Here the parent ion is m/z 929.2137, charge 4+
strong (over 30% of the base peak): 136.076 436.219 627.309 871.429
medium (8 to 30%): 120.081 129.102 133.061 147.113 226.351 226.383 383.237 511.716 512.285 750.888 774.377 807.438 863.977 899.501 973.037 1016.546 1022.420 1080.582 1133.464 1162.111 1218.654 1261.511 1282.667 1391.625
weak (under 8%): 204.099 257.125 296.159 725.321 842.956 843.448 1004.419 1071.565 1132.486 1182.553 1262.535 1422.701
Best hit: FKDLGEEHFKGLVLIAFSQYLQQC[Trioxidation]PFDEHVK, 90%
Molecular formula: C171H253N41O50S; Theoretical neutral mass: 3712.8236 Da; Matched intensity: 84%; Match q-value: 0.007; Source protein: Albumin (ALB, P02769); Residues: 35-65; Protein's organism: Bos taurus; Neutral mass: 3712.826 Da
What each peak is: 120.081 (imm(F)), 129.102 (y1-H2O), 136.076 (imm(Y)), 147.113 (y1), 257.125 (int(QQ)), 383.237 (y3), 436.219 (y7²⁺), 511.716 (y8²⁺), 512.285 (y4), 627.309 (y5), 725.321 (int(PFDEHV)), 750.888 (b13²⁺), 774.377 (y6), 807.438 (b14²⁺), 863.977 (b15²⁺), 871.429 (y7), 899.501 (b16²⁺), 973.037 (b17²⁺), 1004.419 (y8-H2O), 1016.546 (b18²⁺), 1022.420 (y8), 1071.565 (b19-H2O²⁺), 1080.582 (b19²⁺), 1132.486 (y9-H2O), 1133.464 (y9-NH3), 1162.111 (b20²⁺), 1218.654 (b21²⁺), 1261.511 (y10-NH3), 1282.667 (b22²⁺), 1391.625 (y11)

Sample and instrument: In terms of species, the sample is from Homo sapiens. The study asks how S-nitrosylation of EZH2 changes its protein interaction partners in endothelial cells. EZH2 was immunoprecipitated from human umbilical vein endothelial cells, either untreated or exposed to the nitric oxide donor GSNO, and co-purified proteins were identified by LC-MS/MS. Experimental condition: strain: HUVEC; material: endothelial cell lysate; extract: EZH2 immunoprecipitate. Proteolysis: trypsin. Fragmentation: HCD; instrument: Orbitrap Exploris 240.